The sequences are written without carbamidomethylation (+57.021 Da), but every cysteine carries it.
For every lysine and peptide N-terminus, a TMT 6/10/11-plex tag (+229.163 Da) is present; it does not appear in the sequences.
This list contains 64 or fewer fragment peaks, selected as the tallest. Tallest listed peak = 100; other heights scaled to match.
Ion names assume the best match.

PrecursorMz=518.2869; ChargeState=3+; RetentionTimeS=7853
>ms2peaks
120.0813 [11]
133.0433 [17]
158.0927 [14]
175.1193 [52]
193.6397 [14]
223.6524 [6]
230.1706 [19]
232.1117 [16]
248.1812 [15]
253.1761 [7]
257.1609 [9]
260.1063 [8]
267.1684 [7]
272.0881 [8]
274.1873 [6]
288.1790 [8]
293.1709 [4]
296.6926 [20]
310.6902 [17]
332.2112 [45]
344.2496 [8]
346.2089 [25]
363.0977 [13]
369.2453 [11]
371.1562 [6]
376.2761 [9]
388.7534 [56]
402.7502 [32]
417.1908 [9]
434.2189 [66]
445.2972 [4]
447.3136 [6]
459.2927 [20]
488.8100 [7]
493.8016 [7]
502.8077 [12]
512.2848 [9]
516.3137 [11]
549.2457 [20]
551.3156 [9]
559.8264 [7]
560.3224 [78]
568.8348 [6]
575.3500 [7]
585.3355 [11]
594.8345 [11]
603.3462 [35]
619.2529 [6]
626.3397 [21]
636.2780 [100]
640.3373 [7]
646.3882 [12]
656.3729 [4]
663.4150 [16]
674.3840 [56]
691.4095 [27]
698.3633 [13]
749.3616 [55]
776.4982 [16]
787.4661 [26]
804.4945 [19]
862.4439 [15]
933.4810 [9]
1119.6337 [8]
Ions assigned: 120.0813 immonium F, 133.0433 immonium C(cam), 158.0927 y_1-NH3, 175.1193 y_1, 193.6397 b_1^2+, 230.1706 intact tag, 232.1117 int(CV-CO), 257.1609 y_2-NH3, 260.1063 int(CV), 274.1873 y_2, 310.6902 b_3^2+, 346.2089 b_4^2+, 363.0977 int(SDC), 402.7502 b_5^2+, 417.1908 y_3-NH3, 434.2189 y_3, 459.2927 b_6^2+, 493.8016 b_7-H2O^2+, 502.8077 b_7^2+, 512.2848 prec-H2O^3+, 516.3137 b_2-NH3, 549.2457 y_4, 551.3156 b_8-H2O^2+, 560.3224 b_8^2+, 603.3462 b_3-NH3, 619.2529 y_5-NH3, 636.2780 y_5, 640.3373 b_9^2+, 663.4150 a_4, 674.3840 b_4-NH3, 691.4095 b_4, 749.3616 y_6, 776.4982 a_5, 787.4661 b_5-NH3, 804.4945 b_5, 862.4439 y_7, 933.4810 y_8, 1119.6337 b_8
Suggested sequence: RFSALLSDCVR (99%)
Elemental formula: C64[13C]4H114N19[15N]O19S; Monoisotopic mass: 1551.8394 Da; Precursor error: -0.4 ppm; Bonds covered: 9 of 10; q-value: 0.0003; Protein: Protein Niban 1 (NIBAN1, Q9BZQ8); Species: Homo sapiens; Neutral mass: 1551.839 Da; Order not shown by the fragments: F2-S3

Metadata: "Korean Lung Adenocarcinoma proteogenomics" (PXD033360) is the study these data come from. This one is from Homo sapiens. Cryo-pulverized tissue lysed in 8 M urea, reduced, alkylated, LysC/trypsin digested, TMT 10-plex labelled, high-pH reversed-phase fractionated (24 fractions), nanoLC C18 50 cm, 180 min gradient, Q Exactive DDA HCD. The sample: material: lung tissue; clinical group: never-smoker lung adenocarcinoma without EGFR or ALK alteration; extract: tryptic peptides, high-pH reversed-phase fraction, global proteome; fraction: 12. Digestion protease: trypsin. Fragmentation: HCD; instrument: Q Exactive.